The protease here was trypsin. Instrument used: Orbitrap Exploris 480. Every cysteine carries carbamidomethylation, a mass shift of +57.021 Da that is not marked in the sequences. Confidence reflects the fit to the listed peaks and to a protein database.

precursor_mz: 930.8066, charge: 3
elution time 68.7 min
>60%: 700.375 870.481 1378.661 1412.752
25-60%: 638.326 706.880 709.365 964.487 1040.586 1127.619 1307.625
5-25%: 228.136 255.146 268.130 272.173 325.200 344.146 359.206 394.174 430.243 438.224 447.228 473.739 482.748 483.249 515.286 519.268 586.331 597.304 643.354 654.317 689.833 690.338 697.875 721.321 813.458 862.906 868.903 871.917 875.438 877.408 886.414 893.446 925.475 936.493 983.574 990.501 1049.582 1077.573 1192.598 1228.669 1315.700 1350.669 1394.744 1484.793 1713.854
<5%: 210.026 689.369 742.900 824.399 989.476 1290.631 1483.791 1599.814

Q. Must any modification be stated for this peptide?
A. No modifications to list.

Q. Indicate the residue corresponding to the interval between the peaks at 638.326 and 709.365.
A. The separation is 71.039, consistent with alanine (A) at residue mass 71.037.

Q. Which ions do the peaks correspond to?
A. y2 272.173, y3 359.206, y4 430.243, y6 586.331, y7 643.354, y8 700.375, y9 813.458, y10 870.481, y11 983.574, y12 1040.586, y13 1127.619, y14 1228.669, y15 1315.700, y16 1412.752, y16(2+) 706.880, y17 1483.791, y19 1713.854, b3 325.200, b6 638.326, b7 709.365, b9 893.446, b9(2+) 447.228, b10 964.487, b10(2+) 482.748, b11 1077.573, b12 1192.598, b13 1307.625, b13(2+) 654.317, b14 1378.661, b14(2+) 689.833, b21(2+) 989.476, y2-NH3 255.146, y16-H2O 1394.744, y16-H2O(2+) 697.875, b9-H2O 875.438, b9-H2O(2+) 438.224, b10-H2O(2+) 473.739, a10 936.493, a11 1049.582, a14 1350.669, internal GLG 228.136, internal IDD 344.146, b14(2+) iso1 690.338, y17 iso1 1484.793

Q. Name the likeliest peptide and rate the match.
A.
1) APRPTDAPSAIDDAPSTSGLGLGGGVASPR, 99%